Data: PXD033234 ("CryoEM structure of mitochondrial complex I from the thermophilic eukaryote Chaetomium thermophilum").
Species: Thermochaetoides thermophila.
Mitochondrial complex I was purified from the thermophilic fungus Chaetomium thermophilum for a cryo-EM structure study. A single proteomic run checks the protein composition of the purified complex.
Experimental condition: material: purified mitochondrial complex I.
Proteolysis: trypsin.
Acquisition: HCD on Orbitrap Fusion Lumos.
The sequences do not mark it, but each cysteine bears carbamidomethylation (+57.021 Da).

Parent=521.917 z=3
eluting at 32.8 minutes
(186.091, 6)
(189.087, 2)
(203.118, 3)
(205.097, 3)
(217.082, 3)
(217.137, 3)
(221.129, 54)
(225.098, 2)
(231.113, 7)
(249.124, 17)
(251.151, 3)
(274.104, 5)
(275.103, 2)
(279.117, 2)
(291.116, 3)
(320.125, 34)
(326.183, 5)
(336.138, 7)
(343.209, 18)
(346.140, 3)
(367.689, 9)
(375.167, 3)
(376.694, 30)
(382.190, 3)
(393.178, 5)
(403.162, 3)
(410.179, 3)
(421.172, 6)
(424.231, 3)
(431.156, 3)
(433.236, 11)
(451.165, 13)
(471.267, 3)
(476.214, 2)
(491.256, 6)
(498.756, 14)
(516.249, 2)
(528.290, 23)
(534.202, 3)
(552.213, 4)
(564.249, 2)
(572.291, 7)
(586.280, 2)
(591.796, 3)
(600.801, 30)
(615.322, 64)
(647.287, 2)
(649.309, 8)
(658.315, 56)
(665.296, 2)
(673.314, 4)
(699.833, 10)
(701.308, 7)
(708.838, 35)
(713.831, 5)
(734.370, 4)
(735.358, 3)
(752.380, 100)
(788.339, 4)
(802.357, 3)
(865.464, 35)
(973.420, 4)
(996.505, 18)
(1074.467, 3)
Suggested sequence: FTDGFMIHSGQPAR
Estimated probability: 99%
Molecular formula: C69H102N20O20S | Monoisotopic mass: 1562.7300 Da | Bond coverage: 11 of 13 | Order not shown by the fragments: P12-R14
Identified fragments: 189.087 is TD-CO internal; 205.097 is GF internal; 217.082 is TD internal; 221.129 is a2; 225.098 is HS internal; 231.113 is b2-H2O; 249.124 is b2; 251.151 is IH internal; 274.104 is TDG internal; 279.117 is FM internal; 320.125 is DGF internal; 326.183 is y3-NH3; 336.138 is GFM internal; 343.209 is y3; 346.140 is b3-H2O; 367.689 is y7-H2O²⁺; 376.694 is y7²⁺; 382.190 is MIH internal; 393.178 is a4; 403.162 is b4-H2O; 410.179 is HSGQ internal; 421.172 is b4; 424.231 is y8-H2O²⁺; 433.236 is y8²⁺; 451.165 is DGFM internal; 471.267 is y4; 498.756 is y9²⁺; 528.290 is y5; 572.291 is y10²⁺; 591.796 is y11-H2O²⁺; 600.801 is y11²⁺; 615.322 is y6; 649.309 is y12-H2O²⁺; 658.315 is y12²⁺; 699.833 is y13-H2O²⁺; 708.838 is y13²⁺; 734.370 is y7-H2O; 735.358 is y7-NH3; 752.380 is y7; 865.464 is y8; 996.505 is y9